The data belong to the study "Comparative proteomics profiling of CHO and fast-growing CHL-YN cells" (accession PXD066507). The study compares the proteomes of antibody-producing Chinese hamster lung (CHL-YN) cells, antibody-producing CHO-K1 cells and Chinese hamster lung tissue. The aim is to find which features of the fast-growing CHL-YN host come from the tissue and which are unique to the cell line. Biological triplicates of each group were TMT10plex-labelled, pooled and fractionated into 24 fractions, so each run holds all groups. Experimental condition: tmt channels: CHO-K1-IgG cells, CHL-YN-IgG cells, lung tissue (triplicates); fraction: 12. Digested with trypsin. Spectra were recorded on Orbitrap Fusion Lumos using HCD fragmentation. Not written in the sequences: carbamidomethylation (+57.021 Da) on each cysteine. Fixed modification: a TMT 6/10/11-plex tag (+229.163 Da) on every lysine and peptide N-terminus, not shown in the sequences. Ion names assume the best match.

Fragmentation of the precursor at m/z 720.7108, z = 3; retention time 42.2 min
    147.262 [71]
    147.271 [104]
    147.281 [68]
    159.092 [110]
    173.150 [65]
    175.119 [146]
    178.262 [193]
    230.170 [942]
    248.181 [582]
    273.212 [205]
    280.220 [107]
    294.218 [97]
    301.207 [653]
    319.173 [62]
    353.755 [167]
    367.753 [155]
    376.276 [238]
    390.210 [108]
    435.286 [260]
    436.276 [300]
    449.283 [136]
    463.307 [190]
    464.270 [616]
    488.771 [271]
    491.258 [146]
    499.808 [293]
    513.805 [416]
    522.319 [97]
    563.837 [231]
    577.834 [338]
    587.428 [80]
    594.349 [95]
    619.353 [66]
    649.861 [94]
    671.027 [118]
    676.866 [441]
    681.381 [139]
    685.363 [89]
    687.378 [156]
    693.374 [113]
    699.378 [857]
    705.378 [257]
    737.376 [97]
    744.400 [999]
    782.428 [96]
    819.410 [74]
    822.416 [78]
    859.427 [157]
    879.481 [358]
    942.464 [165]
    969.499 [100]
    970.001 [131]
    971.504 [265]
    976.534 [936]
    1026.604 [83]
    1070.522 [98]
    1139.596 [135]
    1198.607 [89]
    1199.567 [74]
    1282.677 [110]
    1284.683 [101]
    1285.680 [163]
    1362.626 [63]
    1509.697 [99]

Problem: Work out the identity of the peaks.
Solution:
175.119  y1
319.173  y3
390.210  y4
491.258  y5
687.378  y7
744.400  y8
859.427  y9
587.428  b1
294.218  b1^2
367.753  b2^2
449.283  b3^2
1026.604  b4
513.805  b4^2
577.834  b5^2
737.376  b8^2
942.464  y10-64
1070.522  y11-64
1199.567  y12-64
1362.626  y13-64
1509.697  y14-64
699.378  prec-64^3
230.170  cleaved tag

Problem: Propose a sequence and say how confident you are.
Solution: KFYEQM(+15.99)N(+0.98)GPVTAGSR (confident, 99%)

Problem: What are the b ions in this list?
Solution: b1, b2, b3, b4, b5 and b8.

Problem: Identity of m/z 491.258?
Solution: m/z 491.258 corresponds to y5, i.e. the last 5 residues (TAGSR), charge 1+.

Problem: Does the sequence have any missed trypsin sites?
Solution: 1, C-terminal to K1.

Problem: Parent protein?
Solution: Elongation factor 1-delta (H671_2g6374, A0A061IHT6), residues 494 to 508; it is shared, with other genes numbering 6.